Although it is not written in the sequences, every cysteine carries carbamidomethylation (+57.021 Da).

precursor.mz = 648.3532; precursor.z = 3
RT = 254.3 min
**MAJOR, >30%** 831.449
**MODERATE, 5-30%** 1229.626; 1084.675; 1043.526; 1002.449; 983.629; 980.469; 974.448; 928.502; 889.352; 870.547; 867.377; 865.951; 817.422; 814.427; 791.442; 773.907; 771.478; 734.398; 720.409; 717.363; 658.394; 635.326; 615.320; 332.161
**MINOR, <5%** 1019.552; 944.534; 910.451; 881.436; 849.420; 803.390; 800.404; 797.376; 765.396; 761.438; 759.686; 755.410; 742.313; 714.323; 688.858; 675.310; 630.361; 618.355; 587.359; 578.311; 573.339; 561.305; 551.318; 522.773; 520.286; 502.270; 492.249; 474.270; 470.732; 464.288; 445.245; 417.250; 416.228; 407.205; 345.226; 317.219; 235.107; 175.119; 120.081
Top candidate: LVPSLGFSVDHAFLDAVR
Est. probability: 99%
PTMs: none | Calculated monoisotopic mass: 1942.0312 Da | Precursor error: +3.4 ppm | Matched intensity: 32% | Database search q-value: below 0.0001 | Protein: Putative SWI2/SNF2 Brahma (BN1205_029060, V4ZHI4) | Protein's organism: Toxoplasma gondii | Observed mass: 1942.038 Da | Order not shown by the fragments: L1-V2, S8-V9, L14-D15, A16-V17
What each peak is: {"120.081": "immonium F", "175.119": "y1", "345.226": "y3", "502.270": "int. PSLGF", "573.339": "y5", "615.320": "y11++", "688.858": "y12++", "717.363": "y13++", "720.409": "y6", "765.396": "y14-NH3++", "773.907": "y14++", "791.442": "y7", "817.422": "y15++", "865.951": "y16++", "928.502": "y8", "1043.526": "y9", "1229.626": "y11"}

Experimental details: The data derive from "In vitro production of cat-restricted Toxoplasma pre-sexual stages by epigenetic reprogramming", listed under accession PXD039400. The study covers Homo sapiens and Toxoplasma gondii RH. Sample details: strain: RH AP2XII-1 mAID / AP2XI-2 mAID; material: infected human foreskin fibroblast cells; genotype: AP2XII-1 and AP2XI-2 conditional double knockdown (auxin-inducible degron); treatment: indole-3-acetic acid (AP2 depletion); time: 48 h; medium: DMEM with 10% fetal bovine serum. Digested with trypsin. The experiment used Q Exactive HF as its mass spectrometer.